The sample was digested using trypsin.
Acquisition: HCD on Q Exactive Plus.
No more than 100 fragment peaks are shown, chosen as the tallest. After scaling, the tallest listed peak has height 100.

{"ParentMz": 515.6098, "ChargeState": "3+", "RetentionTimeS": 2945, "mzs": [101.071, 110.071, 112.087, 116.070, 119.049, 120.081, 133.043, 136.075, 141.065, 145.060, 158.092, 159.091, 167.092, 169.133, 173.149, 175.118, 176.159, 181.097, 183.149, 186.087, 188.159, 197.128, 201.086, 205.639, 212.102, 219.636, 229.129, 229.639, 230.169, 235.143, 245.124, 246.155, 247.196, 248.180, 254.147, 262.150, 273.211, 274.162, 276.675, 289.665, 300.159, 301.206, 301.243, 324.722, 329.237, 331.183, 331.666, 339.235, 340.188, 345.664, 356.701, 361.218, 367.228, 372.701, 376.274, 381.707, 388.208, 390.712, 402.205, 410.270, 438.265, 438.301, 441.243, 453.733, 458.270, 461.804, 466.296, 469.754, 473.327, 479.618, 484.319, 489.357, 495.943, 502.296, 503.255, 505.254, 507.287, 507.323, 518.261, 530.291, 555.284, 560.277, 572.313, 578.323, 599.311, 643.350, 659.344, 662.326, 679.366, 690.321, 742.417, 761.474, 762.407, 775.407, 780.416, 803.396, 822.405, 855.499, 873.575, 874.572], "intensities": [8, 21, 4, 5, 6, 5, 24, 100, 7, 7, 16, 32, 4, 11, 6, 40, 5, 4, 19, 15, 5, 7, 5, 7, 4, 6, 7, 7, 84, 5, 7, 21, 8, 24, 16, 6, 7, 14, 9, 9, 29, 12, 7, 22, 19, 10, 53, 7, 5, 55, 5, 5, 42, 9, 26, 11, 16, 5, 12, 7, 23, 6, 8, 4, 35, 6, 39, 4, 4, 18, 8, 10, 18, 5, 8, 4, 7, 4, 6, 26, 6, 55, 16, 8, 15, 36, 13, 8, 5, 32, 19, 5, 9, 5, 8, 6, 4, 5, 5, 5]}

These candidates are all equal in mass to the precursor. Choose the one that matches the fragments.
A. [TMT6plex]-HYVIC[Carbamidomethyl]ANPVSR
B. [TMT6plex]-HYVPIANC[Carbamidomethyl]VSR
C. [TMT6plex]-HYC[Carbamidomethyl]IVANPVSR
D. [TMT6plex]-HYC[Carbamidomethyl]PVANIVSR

Answer: C

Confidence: 99%
Fragment annotation: immonium H = 110.071, immonium R-NH3 = 112.087, immonium C(cam) = 133.043, immonium Y = 136.075, y1-NH3 = 158.092, y1 = 175.118, y4²⁺ = 229.639, intact tag = 230.169, y2-NH3 = 245.124, y2 = 262.150, a1 = 339.235, b3²⁺ = 345.664, y3 = 361.218, b1 = 367.228, b4²⁺ = 402.205, y4-NH3 = 441.243, y4 = 458.270, a2 = 502.296, b2 = 530.291, y5-NH3 = 555.284, y5 = 572.313, y6 = 643.350, a3 = 662.326, b3 = 690.321, y7 = 742.417, a4 = 775.407, b4 = 803.396, y8 = 855.499